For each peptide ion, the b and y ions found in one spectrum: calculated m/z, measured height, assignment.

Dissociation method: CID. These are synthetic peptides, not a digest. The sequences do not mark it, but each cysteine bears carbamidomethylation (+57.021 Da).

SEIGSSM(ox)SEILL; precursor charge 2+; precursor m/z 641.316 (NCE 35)
217.082=3 = b2
245.186=18 = y2
330.166=10 = b3
358.270=6 = y3
387.187=4 = b4
474.219=17 = b5
487.313=5 = y4
561.251=9 = b6
574.345=21 = y5
708.287=13 = b7
721.380=7 = y6
795.319=6 = b8
808.412=28 = y7
895.444=12 = y8
924.362=21 = b9
952.466=17 = y9
1037.446=100 = b10
1065.550=1 = y10
1150.530=24 = b11

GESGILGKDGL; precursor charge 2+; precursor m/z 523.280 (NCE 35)
187.071=5 = b2
189.123=2 = y2
245.137=1 = y5(2+)
274.103=5 = b3
301.679=1 = y6(2+)
304.150=2 = y3
331.125=2 = b4
358.221=1 = y7(2+)
386.732=1 = y8(2+)
429.222=1 = b9(2+)
430.248=10 = y9(2+)
432.245=8 = y4
444.209=36 = b5
457.733=5 = b10(2+)
489.267=100 = y5
494.769=1 = y10(2+)
557.293=45 = b6
602.351=81 = y6
614.314=5 = b7
715.435=5 = y7
742.409=6 = b8
772.456=8 = y8
857.436=5 = b9
859.488=15 = y9
914.458=6 = b10

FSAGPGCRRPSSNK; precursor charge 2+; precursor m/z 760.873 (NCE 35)
348.188=1 = y3
363.166=1 = b4
417.190=1 = b8(2+)
435.220=2 = y4
460.219=1 = b5
495.240=2 = b9(2+)
517.241=1 = b6
531.267=1 = y9(2+)
532.273=5 = y5
587.283=5 = b11(2+)
608.304=8 = y11(2+)
630.799=17 = b12(2+)
643.823=6 = y12(2+)
677.271=5 = b7
688.374=100 = y6
833.372=6 = b8
844.475=2 = y7
989.473=5 = b9
1061.527=1 = y9
1086.526=1 = b10
1158.580=1 = y10
1215.601=1 = y11
1260.590=1 = b12

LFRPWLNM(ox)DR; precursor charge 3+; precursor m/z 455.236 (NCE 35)
175.119=3 = y1
209.134=1 = b3(2+)
219.094=1 = y3(2+)
257.660=1 = b4(2+)
261.160=11 = b2
276.116=9 = y4(2+)
290.146=5 = y2
332.658=7 = y5(2+)
350.700=10 = b5(2+)
407.242=55 = b6(2+)
417.261=7 = b3
425.697=1 = y6(2+)
437.181=17 = y3
464.264=9 = b7(2+)
474.224=8 = y7(2+)
514.314=1 = b4
537.781=5 = b8(2+)
551.224=57 = y4
552.274=100 = y8(2+)
625.809=72 = y9(2+)
664.308=6 = y5
700.393=16 = b5
813.477=8 = b6
850.388=1 = y6
927.520=1 = b7
947.440=1 = y7

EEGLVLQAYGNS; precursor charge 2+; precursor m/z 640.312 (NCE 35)
220.093=2 = y2
259.092=11 = b2
277.114=9 = y3
316.114=2 = b3
429.198=9 = b4
440.178=35 = y4
511.215=64 = y5
528.266=67 = b5
639.273=1 = y6
641.350=1 = b6
752.357=100 = y7
769.409=64 = b7
840.446=41 = b8
851.426=19 = y8
964.510=1 = y9
1003.509=45 = b9
1021.531=1 = y10
1060.531=6 = b10
1150.574=1 = y11
1174.574=4 = b11

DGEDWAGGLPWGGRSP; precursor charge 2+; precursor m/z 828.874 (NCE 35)
302.098=2 = b3
359.204=1 = y3
416.225=4 = y4
417.125=3 = b4
435.235=1 = y8(2+)
463.746=1 = y9(2+)
473.247=18 = y5
492.257=1 = y10(2+)
603.205=4 = b5
659.326=5 = y6
674.242=9 = b6
678.328=2 = y13(2+)
727.826=6 = b14(2+)
731.263=4 = b7
742.849=4 = y14(2+)
756.379=100 = y7
771.342=50 = b15(2+)
771.360=50 = y15(2+)
788.285=3 = b8
869.463=6 = y8
901.369=43 = b9
926.484=9 = y9
983.506=25 = y10
998.421=3 = b10
1054.543=14 = y11
1184.501=11 = b11
1240.622=4 = y12
1241.522=8 = b12
1298.544=1 = b13
1355.649=3 = y13
1454.645=3 = b14
1541.677=1 = b15
1541.713=1 = y15

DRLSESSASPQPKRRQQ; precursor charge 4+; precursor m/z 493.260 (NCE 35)
147.076=1 = y1
216.122=1 = y3(2+)
236.629=1 = b4(2+)
271.500=1 = y6(3+)
272.135=1 = b2
275.135=1 = y2
294.172=1 = y4(2+)
301.151=2 = b5(2+)
314.186=1 = y7(3+)
344.667=3 = b6(2+)
346.537=12 = y8(3+)
358.220=1 = y5(2+)
375.548=16 = y9(3+)
385.219=4 = b3
388.183=4 = b7(2+)
399.227=10 = y10(3+)
406.746=3 = y6(2+)
423.701=6 = b8(2+)
428.237=13 = y11(3+)
431.236=1 = y3
457.248=20 = y12(3+)
461.900=1 = b13(3+)
467.217=11 = b9(2+)
470.775=3 = y7(2+)
472.251=7 = b4
513.934=1 = b14(3+)
515.744=1 = b10(2+)
519.302=100 = y8(2+)
529.273=1 = y14(3+)
562.818=53 = y9(2+)
565.968=4 = b15(3+)
566.968=1 = y15(3+)
587.337=1 = y4
598.336=62 = y10(2+)
601.294=16 = b5
628.299=1 = b12(2+)
641.852=31 = y11(2+)
685.368=16 = y12(2+)
688.326=10 = b6
715.432=1 = y5
749.890=1 = y13(2+)
770.397=1 = b14(2+)
775.358=6 = b7
846.395=6 = b8
848.448=1 = b15(2+)
933.427=1 = b9

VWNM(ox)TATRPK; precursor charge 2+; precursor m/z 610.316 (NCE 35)
244.166=27 = y2
286.155=41 = b2
337.203=1 = y6(2+)
400.198=42 = b3
400.267=42 = y3
410.721=2 = y7(2+)
467.742=76 = y8(2+)
488.737=7 = b8(2+)
501.314=43 = y4
537.263=4 = b9(2+)
547.233=12 = b4
560.782=81 = y9(2+)
572.352=45 = y5
648.281=3 = b5
673.399=65 = y6
719.318=4 = b6
820.366=32 = b7
820.435=32 = y7
934.477=100 = y8
976.467=57 = b8
1073.520=2 = b9
1120.557=1 = y9

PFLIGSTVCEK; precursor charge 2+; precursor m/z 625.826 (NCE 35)
245.128=30 = b2
276.155=1 = y2
358.213=49 = b3
436.186=8 = y3
447.223=1 = y8(2+)
471.297=23 = b4
503.766=1 = y9(2+)
528.318=6 = b5
535.254=7 = y4
577.300=2 = y10(2+)
615.350=3 = b6
636.302=7 = y5
716.398=2 = b7
723.334=16 = y6
780.356=100 = y7
815.466=2 = b8
893.440=61 = y8
975.497=6 = b9
1006.524=48 = y9
1104.539=3 = b10
1153.592=4 = y10

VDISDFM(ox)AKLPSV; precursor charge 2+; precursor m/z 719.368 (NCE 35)
205.118=1 = y2
215.103=1 = b2
302.171=36 = y3
328.187=1 = b3
381.215=1 = y7(2+)
415.219=11 = b4
415.255=11 = y4
454.749=1 = y8(2+)
512.244=2 = b9(2+)
512.263=2 = y9(2+)
530.246=2 = b5
543.350=9 = y5
555.779=1 = y10(2+)
568.786=2 = b10(2+)
612.321=10 = y11(2+)
614.387=7 = y6
617.313=6 = b11(2+)
660.829=11 = b12(2+)
669.834=1 = y12(2+)
677.314=2 = b6
761.423=6 = y7
824.349=5 = b7
895.387=8 = b8
908.491=6 = y8
1023.482=22 = b9
1023.518=22 = y9
1110.550=8 = y10
1136.566=100 = b10
1223.634=1 = y11
1233.618=1 = b11
1320.650=1 = b12
1338.661=1 = y12